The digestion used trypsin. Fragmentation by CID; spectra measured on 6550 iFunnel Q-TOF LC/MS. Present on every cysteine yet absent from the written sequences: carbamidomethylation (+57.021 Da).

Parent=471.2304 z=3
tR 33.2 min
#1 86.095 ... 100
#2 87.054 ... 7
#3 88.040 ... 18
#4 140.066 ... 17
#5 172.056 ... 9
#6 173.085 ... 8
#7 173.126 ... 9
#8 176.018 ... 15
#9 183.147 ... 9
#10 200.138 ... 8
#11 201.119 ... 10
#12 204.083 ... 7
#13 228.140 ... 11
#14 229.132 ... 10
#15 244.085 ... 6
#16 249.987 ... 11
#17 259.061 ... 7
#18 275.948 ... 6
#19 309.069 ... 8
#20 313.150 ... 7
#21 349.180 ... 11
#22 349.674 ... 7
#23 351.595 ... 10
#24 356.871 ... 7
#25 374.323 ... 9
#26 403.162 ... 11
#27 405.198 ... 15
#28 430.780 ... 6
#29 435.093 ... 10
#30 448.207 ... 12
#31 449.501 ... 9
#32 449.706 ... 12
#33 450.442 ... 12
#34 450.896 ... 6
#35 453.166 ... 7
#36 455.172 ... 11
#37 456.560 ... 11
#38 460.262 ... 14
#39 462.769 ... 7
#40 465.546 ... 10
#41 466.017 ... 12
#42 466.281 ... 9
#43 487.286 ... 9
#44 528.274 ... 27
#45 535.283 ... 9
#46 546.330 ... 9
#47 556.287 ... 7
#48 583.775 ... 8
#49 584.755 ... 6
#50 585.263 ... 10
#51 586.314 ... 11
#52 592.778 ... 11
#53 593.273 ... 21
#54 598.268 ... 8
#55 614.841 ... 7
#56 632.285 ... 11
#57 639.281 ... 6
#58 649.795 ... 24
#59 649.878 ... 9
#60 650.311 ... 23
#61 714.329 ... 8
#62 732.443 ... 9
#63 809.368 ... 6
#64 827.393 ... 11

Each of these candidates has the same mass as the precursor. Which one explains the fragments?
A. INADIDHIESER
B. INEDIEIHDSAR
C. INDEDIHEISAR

B
Matched b and y ions stand at 2 for A, 7 for B and 3 for C.

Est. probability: 98%
Fragment annotation: 86.10 (L/I immonium) | 87.05 (N immonium) | 88.04 (D immonium) | 200.14 (a2) | 229.13 (y2-NH3) | 349.67 (y6++) | 405.20 (y7-H2O++) | 448.21 (y4) | 455.17 (b4-NH3) | 465.55 (parent-NH3+++) | 583.78 (b10++) | 585.26 (y5) | 592.78 (y10++) | 649.80 (y11++) | 714.33 (b6) | 809.37 (y7-H2O) | 827.39 (y7)